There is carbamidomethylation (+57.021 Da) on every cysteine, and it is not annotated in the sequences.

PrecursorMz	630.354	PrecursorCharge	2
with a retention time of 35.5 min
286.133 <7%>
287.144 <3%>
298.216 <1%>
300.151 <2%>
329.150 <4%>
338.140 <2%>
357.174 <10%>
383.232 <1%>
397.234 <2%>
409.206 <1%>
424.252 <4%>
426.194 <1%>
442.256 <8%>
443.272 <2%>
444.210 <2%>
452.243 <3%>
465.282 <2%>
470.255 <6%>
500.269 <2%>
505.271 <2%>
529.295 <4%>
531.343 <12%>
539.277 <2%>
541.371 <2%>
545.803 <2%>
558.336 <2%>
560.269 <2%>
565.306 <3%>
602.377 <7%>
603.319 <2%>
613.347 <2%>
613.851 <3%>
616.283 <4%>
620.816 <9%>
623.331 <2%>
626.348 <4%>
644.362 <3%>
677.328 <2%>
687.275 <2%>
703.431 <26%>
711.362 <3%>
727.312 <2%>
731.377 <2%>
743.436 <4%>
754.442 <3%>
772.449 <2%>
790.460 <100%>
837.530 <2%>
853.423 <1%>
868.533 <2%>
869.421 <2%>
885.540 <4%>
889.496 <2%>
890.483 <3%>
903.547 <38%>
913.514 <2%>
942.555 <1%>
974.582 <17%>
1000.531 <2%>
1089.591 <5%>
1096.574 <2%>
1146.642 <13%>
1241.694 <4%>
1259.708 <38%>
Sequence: LGDALSTALSAIK, probability 0.99
Mods: none | Molecular formula: C55H98N14O19 | Backbone bonds with an ion: 9 of 12 | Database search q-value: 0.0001 | Protein: SEC7 domain-containing protein (PDIGIT_LOCUS282, A0A9W4U0N3) | Protein positions: 150-162 | Protein's organism: Periconia digitata
Peak annotations: y5 = 531.343; y6 = 602.377; y7 = 703.431; y8 = 790.460; y9 = 903.547; y10 = 974.582; y11 = 1089.591; y12 = 1146.642; b3 = 286.133; b4 = 357.174; b5 = 470.255; b11 = 1000.531; y8-H2O = 772.449; y9-H2O = 885.540; y9-H2O²⁺ = 443.272; y12-NH3²⁺ = 565.306; b5-H2O = 452.243; b6-H2O = 539.277; b8-H2O = 711.362; p = 1259.708; DAL internal = 300.151

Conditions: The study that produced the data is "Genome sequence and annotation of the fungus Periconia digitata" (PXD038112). Derived from Periconia digitata. The sample: strain: Y3 (CNCM I-4278); material: mycelium. Digested with trypsin. For these measurements the instrument was timsTOF Pro.